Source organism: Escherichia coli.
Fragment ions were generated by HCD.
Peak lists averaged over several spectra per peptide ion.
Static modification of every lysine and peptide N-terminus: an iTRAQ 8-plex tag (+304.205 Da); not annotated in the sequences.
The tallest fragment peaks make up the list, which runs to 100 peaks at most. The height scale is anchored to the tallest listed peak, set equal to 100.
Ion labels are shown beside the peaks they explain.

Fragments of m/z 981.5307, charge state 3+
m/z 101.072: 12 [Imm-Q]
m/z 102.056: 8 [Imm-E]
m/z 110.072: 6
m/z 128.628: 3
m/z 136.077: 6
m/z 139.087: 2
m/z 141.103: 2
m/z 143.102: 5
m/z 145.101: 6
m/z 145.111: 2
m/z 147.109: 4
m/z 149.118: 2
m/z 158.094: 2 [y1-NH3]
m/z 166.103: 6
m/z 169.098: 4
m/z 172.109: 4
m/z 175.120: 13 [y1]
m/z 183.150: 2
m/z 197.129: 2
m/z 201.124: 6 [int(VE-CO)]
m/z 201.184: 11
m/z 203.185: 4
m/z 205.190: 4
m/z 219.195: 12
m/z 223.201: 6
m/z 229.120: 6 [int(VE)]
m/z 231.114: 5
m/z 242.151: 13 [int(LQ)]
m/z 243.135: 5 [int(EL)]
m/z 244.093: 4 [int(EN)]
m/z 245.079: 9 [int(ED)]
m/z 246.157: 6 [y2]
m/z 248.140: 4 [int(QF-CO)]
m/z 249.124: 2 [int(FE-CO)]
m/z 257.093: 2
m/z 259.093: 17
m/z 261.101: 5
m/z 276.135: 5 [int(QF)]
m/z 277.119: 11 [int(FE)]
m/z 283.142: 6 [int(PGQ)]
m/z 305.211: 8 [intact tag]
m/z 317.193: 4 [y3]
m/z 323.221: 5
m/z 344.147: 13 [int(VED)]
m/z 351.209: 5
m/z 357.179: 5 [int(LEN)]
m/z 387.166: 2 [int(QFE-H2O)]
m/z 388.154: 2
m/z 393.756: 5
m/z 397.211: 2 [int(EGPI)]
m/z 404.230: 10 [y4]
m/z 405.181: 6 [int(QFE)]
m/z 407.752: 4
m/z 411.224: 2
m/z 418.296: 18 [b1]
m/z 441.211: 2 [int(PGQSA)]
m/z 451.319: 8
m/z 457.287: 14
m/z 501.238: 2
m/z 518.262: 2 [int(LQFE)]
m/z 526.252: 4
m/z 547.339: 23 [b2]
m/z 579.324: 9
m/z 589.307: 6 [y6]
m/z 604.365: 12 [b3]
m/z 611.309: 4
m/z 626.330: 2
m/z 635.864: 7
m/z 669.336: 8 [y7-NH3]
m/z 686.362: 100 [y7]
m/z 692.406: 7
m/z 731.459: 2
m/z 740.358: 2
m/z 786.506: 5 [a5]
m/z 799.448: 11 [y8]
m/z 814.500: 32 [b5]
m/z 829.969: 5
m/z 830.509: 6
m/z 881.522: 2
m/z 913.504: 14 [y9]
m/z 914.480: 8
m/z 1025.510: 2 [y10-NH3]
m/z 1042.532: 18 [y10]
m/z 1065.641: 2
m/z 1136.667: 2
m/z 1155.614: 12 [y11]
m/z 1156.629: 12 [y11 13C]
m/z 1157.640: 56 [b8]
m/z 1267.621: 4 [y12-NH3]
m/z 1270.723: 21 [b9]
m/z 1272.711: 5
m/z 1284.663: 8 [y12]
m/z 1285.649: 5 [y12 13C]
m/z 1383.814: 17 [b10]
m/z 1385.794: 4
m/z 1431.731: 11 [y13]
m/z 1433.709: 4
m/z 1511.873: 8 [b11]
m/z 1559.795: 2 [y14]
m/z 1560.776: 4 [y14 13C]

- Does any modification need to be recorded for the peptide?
  No reportable modification.

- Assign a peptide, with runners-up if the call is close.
  LEGPIVEDILQFELENLPGQSAAR
Confidence: 0.99

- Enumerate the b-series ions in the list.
  b1, b2, b3, b5, b8, b9, b10 and b11.

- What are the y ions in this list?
  y1, y2, y3, y4, y6, y7, y8, y9, y10, y11, y12, y13 and y14.

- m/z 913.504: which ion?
  m/z 913.504 is labelled y9, which refers to the last 9 residues (NLPGQSAAR), charge 1+.